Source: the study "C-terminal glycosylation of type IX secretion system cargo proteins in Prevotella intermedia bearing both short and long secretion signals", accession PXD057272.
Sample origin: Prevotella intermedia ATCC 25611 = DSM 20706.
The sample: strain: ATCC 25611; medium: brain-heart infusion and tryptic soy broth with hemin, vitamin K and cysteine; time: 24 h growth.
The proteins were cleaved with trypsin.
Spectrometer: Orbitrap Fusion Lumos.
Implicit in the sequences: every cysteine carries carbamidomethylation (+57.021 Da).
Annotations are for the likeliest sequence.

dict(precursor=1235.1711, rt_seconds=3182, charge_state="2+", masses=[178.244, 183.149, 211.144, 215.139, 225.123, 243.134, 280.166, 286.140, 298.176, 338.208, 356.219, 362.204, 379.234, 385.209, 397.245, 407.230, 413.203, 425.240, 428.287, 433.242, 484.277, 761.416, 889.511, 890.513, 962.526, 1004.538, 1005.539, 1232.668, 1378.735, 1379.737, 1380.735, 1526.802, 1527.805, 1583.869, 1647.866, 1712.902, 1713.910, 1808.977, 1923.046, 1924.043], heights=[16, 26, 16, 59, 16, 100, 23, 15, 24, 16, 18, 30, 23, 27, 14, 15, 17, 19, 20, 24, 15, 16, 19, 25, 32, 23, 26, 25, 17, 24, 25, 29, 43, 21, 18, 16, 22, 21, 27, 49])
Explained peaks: no ion series assigned
Assignment: unknown